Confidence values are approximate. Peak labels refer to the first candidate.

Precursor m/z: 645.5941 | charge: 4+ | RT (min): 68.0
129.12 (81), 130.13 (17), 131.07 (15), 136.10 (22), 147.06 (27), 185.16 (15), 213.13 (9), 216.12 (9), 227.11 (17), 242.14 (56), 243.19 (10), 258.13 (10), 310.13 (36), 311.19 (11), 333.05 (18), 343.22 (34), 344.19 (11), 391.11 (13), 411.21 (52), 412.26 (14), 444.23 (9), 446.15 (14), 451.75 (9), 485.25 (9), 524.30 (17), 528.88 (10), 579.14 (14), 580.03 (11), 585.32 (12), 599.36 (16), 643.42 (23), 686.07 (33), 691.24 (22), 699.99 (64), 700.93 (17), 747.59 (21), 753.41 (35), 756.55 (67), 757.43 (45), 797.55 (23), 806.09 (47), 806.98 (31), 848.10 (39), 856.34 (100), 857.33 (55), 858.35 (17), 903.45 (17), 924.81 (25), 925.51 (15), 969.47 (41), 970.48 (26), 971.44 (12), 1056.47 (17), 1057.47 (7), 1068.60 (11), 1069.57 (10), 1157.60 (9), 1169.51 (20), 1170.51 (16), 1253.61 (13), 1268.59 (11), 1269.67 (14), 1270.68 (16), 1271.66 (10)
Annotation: y1-H2O 129.12, imm. Y 136.10, y1 147.06, b2 242.14, y2 310.13, b3 343.22, y3 411.21, y3 iso1 412.26, y8++ 485.25, y4 524.30, b11++ 643.42, b18+++ 686.07, b12++ 699.99, b13-H2O++ 747.59, y6 753.41, b13++ 756.55, b14++ 806.09, y7 856.34, y7 iso1 857.33, y16++ 924.81, b8-H2O 925.51, y8 969.47, y8 iso1 970.48, y9 1068.60, y20++ 1169.51, b11-NH3 1268.59
Likeliest peptide: LKTPEYPNGREIIVICNDITYK [confident]
Formula: C116H187N29O35S | Theoretical neutral mass: 2578.3465 Da | Precursor mass error: +0.3 ppm | Bonds covered: 13 of 21 | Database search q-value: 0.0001 | From protein: acetyl-CoA carboxylase (LOC108715603, A0A1L8HZX3) | Species: Xenopus laevis | Order not fixed by the main ion series: L1-K2, P4-Y6, P7-E11, N17-D18

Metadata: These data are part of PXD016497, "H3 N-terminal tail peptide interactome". The sample originates from Xenopus laevis. Conditions of this sample: material: egg extract; extract: biotinylated H3.3 N-terminal tail peptide pull-down, streptavidin beads. The sample was digested using trypsin. Fragment spectra were generated by HCD and measured on Orbitrap Fusion. Fragments were measured at unit resolution, so match them within 0.5 m/z.